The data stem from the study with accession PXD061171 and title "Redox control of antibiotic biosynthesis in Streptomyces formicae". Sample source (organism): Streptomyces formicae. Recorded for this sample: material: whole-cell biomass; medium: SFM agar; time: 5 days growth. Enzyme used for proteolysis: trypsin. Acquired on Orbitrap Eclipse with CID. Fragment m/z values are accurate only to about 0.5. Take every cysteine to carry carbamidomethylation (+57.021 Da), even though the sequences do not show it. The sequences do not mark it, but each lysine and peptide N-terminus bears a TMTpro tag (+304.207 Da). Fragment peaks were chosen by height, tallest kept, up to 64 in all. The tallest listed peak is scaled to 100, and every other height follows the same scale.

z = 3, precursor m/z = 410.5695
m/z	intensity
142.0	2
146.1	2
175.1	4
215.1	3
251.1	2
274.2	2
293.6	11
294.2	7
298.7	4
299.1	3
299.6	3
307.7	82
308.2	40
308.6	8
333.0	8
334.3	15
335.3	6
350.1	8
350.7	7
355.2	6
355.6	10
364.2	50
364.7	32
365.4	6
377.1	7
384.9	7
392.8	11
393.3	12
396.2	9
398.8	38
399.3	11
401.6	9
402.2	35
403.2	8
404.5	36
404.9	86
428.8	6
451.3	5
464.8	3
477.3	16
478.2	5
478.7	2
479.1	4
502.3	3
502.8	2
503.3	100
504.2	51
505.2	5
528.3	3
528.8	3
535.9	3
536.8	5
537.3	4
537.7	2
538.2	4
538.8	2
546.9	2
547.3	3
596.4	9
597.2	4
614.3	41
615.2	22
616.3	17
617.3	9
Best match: GDHITGAVR (confidence 98%)
Modified residues: only the fixed ones
Calculated mass: 1228.6849 Da
Backbone bonds with an ion: 6 of 8
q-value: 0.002
From protein: Transcription termination factor Rho (rho, A0A291QGB5)
Residues: 344-352
Protein's organism: Streptomyces formicae
Matched peaks: y5+ at 503.3 | p-H2O+++ at 404.9 | b3++ at 307.7 | b4++ at 364.2 | b3+ at 614.3 | y4+ at 402.2 | b2+ at 477.3 | a1+ at 334.3 | b3-H2O+ at 596.4 | y4+ isotope at 403.2 | b2+ isotope at 478.2 | b3-H2O+ isotope at 597.2 | y1+ at 175.1 | b8++ at 528.3 | y2+ at 274.2